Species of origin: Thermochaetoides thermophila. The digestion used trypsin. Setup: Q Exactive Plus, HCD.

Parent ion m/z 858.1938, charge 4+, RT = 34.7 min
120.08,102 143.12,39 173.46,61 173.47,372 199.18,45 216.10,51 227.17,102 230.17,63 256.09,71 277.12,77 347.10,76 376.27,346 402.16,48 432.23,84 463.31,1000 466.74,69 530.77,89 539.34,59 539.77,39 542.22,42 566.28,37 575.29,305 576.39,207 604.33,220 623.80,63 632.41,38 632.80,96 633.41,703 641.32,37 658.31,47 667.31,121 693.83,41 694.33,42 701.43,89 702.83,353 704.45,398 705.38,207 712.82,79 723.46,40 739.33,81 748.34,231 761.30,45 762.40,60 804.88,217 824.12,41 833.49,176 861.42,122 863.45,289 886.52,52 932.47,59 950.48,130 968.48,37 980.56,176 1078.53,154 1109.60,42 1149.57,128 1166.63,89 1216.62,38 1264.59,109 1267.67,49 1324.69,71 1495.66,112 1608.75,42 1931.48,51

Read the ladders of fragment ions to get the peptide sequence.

Neutral mass 3428.746 Da (precursor m/z 858.1938, 4+).

In the y series, reading runs from the C-terminus and begins at water plus a proton (19.018):
y1 376.27: +357.25 = K(+229.16)
y2 463.31: +87.04 = S
y3 576.39: +113.08 = L/I
y4 633.41: +57.02 = G
y5 704.45: +71.04 = A
y6 833.49: +129.04 = E
y7 980.56: +147.07 = F
y8 1109.60: +129.04 = E
y9 1166.63: +57.03 = G
y10 1267.67: +101.04 = T
y11 1324.69: +57.02 = G
Difference between MH+ and the last y ion: 2105.06 = a gap, not read here

b-ion series, N-terminus onward, starting at 1.007 (a proton):
b(n) 604.33: +603.32 = a gap, not read here
b(n) 705.38: +101.05 = T
b(n) 762.40: +57.02 = G
b(n) 863.45: +101.05 = T
b(n) 950.48: +87.03 = S
b(n) 1078.53: +128.05 = Q
b(n) 1149.57: +71.04 = A
b(n) 1264.59: +115.02 = D
b(n) 1495.66: +231.07 = a gap, perhaps A + C(+57.02)
b(n) 1608.75: +113.09 = L/I

Joining the ladders at b 1608.75 and y 1324.69: 497.32 = a gap, not read here

That gives [603.32]TGTSQAD[231.07]L[497.32]GTGEFEAGLSK[TMT6plex]; these steps do not settle the rest. Leu and Ile weigh the same, so both are written L.

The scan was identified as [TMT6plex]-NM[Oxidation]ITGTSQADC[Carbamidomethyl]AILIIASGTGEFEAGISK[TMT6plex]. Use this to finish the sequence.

603.32 Da is [TMT6plex]-NM[Oxidation]I, whose residues add up to 603.325.
231.07 Da is C[Carbamidomethyl]A, whose residues add up to 231.068.
497.32 Da is LIIAS, whose residues add up to 497.321.
Its calculated mass is 3428.757 Da, and the precursor gives 3428.746.

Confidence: confident, 99%
Peak identities:
120.08 immonium F
199.18 IL-CO internal
216.10 SQ internal
227.17 IL internal
230.17 whole tag
277.12 EF internal
347.10 ADC[Carbamidomethyl] internal
376.27 y1
402.16 SQAD internal
463.31 y2
576.39 y3
604.33 b3
633.41 y4
704.45 y5
705.38 b4
762.40 b5
833.49 y6
863.45 b6
932.47 b7-H2O
950.48 b7
980.56 y7
1078.53 b8
1109.60 y8
1149.57 b9
1166.63 y9
1264.59 b10
1267.67 y10
1324.69 y11
1495.66 b12
1608.75 b13